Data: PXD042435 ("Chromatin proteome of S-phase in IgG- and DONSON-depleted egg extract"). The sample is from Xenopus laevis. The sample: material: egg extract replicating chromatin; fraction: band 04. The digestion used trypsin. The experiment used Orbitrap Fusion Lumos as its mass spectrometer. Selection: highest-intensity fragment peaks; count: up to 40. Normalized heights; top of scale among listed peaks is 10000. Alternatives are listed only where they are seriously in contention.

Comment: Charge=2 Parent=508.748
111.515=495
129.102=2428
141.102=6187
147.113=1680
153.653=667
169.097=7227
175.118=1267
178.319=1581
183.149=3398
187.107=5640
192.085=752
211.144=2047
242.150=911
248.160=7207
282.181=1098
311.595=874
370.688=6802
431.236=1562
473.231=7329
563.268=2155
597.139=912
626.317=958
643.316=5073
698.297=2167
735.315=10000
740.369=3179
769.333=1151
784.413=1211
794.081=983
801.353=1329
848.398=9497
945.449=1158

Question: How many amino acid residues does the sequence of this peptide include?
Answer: Residues: 10.

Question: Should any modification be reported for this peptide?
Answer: No reportable modification.

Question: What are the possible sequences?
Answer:
- APLGDAEDTK (confidence 0.99)

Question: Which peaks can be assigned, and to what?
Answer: y7 at 735.315; y8 at 848.398; y9++ at 473.231; b2 at 169.097; y2 at 248.160; a2 at 141.102; internal-PL-CO at 183.149; y1-H2O at 129.102; y5 at 563.268; internal-PL at 211.144; y1 at 147.113; y9 at 945.449; b8 at 769.333; b3 at 282.181

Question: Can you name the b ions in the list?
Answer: b2, b3 and b8.